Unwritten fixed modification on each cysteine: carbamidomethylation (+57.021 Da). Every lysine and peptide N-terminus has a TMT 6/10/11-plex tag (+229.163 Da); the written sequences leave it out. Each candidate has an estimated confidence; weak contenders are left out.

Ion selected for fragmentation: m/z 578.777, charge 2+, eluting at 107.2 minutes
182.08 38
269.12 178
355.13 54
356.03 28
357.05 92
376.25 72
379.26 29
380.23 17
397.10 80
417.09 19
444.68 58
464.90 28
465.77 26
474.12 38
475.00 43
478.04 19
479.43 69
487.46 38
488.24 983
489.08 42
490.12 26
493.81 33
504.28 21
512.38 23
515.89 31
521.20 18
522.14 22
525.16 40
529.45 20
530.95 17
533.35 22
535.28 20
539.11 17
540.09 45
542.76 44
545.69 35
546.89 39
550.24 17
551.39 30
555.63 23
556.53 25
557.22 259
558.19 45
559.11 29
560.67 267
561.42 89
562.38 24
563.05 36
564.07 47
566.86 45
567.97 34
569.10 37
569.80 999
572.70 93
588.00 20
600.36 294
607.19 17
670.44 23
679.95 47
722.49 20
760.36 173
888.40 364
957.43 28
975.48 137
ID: QEICQSY
Probability correct: 98%
Also possible: none in contention
Monoisotopic mass: 1155.5433 Da | Share of listed intensity explained: 47% | Bond coverage: 4 of 6 | Residues the ladder does not order: Q1-I3
Annotation: [(569.80, "p-H2O^2"), (888.40, "b5"), (600.36, "b3"), (557.22, "y4"), (269.12, "y2"), (760.36, "b4"), (975.48, "b6"), (397.10, "y3"), (558.19, "y4 isotope"), (540.09, "y4-NH3"), (182.08, "y1"), (957.43, "b6-H2O")]

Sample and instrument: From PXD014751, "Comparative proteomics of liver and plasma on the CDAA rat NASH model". Source organism: Rattus norvegicus. Sample details: strain: Han Wistar (RjHan:WI); time: 12 weeks on diet; diet: CDAA and CSAA animals mixed in one TMT plex. The protein sample was treated with trypsin for digestion. Peptides were fragmented with CID and the spectra were recorded on Orbitrap Fusion Lumos. Fragment m/z values are accurate only to about 0.5.